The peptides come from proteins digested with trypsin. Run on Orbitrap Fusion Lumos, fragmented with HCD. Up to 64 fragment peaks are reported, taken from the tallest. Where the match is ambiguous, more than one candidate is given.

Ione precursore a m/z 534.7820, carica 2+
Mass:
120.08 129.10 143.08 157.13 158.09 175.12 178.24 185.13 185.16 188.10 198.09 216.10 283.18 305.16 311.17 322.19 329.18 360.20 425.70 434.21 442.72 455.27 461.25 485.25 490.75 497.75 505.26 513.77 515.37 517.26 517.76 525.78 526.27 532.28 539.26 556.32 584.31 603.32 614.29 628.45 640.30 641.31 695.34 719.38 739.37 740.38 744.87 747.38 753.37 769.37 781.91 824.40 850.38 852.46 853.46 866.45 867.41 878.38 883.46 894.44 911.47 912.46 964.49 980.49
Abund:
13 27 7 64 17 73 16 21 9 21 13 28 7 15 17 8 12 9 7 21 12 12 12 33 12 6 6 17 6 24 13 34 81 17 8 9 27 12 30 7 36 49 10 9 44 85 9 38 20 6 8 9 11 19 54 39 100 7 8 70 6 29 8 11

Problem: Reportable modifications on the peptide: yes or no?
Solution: No, there is none to report.

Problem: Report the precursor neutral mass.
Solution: M = (m/z − 1.00728) × 2 = 1067.549 Da.

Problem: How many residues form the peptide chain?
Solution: The peptide has 8 residues.

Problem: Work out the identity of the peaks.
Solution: 175.12 -> y1 +R; 322.19 -> y2 +F; 485.25 -> y3 +Y; 614.29 -> y4 +E; 442.72 -> y6^2 +NR; 185.13 -> b2 +AL; 455.27 -> b4 +NR; 584.31 -> b5 +E; 747.38 -> b6 +Y; 894.44 -> b7 +F; 158.09 -> y1-NH3; 305.16 -> y2-NH3; 753.37 -> y5-NH3; 867.41 -> y6-NH3; 434.21 -> y6-NH3^2; 980.49 -> y7-NH3; 490.75 -> y7-NH3^2; 157.13 -> a2; 556.32 -> a5; 719.38 -> a6; 866.45 -> a7; 525.78 -> parent-H2O^2; 526.27 -> parent-NH3^2; 120.08 -> imm. F

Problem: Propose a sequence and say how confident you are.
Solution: ALNREYFR, almost certain
Likely also present: NTIVTSYNR/2 at m/z 534.28, with 216.10 -> b2; 329.18 -> b3; 539.26 -> y4; 640.30 -> y5; 739.37 -> y6; 852.46 -> y7